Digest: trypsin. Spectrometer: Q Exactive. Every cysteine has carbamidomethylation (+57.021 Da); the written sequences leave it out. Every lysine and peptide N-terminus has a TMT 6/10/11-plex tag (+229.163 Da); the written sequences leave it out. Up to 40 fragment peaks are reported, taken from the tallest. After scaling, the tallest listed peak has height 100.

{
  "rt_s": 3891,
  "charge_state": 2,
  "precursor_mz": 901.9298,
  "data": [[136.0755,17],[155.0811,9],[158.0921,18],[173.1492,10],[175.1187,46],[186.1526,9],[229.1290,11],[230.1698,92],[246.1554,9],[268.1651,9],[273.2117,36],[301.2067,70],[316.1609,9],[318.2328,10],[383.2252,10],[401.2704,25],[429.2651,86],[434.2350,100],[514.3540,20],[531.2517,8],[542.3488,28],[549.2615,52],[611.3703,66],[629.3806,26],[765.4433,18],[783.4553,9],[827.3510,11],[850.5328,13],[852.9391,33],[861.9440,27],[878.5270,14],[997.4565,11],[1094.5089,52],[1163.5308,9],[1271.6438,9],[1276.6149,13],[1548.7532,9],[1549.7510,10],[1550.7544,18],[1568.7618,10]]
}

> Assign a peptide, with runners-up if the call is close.
AQLS(ph)PGIYDDTSAR
Match confidence: confident, 99%
Close rivals: -

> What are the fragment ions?
175.12 -> y1, 246.16 -> y2, 434.24 -> y4, 549.26 -> y5, 827.35 -> y7, 997.46 -> y9, 1094.51 -> y10, 301.21 -> b1, 429.27 -> b2, 542.35 -> b3, 158.09 -> y1-NH3, 229.13 -> y2-NH3, 316.16 -> y3-NH3, 531.25 -> y5-H2O, 1163.53 -> y11-H3PO4, 1276.61 -> y12-H3PO4, 611.37 -> b4-H3PO4, 765.44 -> b6-H3PO4, 878.53 -> b7-H3PO4, 1271.64 -> b10-H3PO4, 273.21 -> a1, 401.27 -> a2, 514.35 -> a3, 852.94 -> parent-H3PO4++, 155.08 -> int PG, 268.17 -> int PGI, 136.08 -> Imm-Y, 230.17 -> tag ion

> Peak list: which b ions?
b1, b2 and b3.